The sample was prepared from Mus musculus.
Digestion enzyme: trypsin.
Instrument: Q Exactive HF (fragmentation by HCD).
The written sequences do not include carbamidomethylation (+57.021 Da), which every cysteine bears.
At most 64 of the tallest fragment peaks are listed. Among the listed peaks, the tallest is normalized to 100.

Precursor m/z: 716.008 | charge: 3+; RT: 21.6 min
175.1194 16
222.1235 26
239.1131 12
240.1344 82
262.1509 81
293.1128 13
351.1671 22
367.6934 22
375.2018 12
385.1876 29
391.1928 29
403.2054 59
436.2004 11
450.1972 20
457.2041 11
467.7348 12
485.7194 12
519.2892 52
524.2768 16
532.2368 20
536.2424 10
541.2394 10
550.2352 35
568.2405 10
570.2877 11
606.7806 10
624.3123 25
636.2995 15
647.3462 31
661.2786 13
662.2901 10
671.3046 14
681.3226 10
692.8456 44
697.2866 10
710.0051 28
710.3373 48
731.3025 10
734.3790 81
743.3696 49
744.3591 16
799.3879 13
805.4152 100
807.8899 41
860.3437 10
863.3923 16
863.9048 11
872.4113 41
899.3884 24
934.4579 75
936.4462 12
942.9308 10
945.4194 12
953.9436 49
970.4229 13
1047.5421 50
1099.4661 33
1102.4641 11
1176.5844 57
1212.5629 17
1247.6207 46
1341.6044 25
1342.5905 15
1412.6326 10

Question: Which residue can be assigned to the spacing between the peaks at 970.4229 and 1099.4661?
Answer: The interval measures 129.0432 and matches glutamate (E), residue mass 129.0426.

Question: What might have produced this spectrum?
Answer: {"[Gln->pyro-Glu]-QKYEETHAELEASQKESR": 0.99}

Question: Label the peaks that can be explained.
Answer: y1 = 175.12; b2-H2O = 222.12; TH internal = 239.11; b2 = 240.13; y2 = 262.15; YE internal = 293.11; y6^2 = 367.69; a3 = 375.20; b3-H2O = 385.19; y3 = 391.19; b7^2 = 450.20; y8^2 = 467.73; b8^2 = 485.72; y4 = 519.29; y9^2 = 524.28; b4 = 532.24; b9-H2O^2 = 541.24; b9^2 = 550.24; b10^2 = 606.78; y11^2 = 624.31; y16^3 = 636.30; y5 = 647.35; b5 = 661.28; b11-H2O^2 = 662.29; b11^2 = 671.30; y12^2 = 692.85; parent-H2O^3 = 710.01; parent-NH3^3 = 710.34; y6 = 734.38; y13^2 = 743.37; y7 = 805.42; y14^2 = 807.89; y15-NH3^2 = 863.90; y15^2 = 872.41; b7 = 899.39; y8 = 934.46; b16^2 = 942.93; y16-NH3^2 = 945.42; y16^2 = 953.94; b8 = 970.42; y9 = 1047.54; b9 = 1099.47; y10 = 1176.58; b10 = 1212.56; y11 = 1247.62; b11 = 1341.60; b12 = 1412.63